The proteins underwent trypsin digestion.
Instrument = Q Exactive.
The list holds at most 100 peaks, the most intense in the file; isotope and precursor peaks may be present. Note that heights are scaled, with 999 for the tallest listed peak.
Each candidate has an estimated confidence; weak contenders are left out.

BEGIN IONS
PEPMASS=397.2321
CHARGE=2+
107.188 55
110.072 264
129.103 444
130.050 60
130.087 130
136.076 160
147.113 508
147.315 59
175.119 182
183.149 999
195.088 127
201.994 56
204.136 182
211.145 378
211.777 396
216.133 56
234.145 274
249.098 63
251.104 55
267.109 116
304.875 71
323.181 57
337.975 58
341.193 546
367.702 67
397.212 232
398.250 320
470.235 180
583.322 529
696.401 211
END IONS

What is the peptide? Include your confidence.
PLIEHGK - 99%

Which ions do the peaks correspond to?
imm. H: 110.072
y1-H2O: 129.103
y1-NH3: 130.087
y1: 147.113
a2: 183.149
int(HG): 195.088
y2: 204.136
b2: 211.145
int(EH-H2O): 249.098
int(EH): 267.109
y3-H2O: 323.181
y3: 341.193
y4: 470.235
y5: 583.322
y6: 696.401

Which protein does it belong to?
DNA topoisomerase 4 subunit B (parE, Q59192), residues 524 to 530.

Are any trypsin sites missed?
Missed cleavages: none.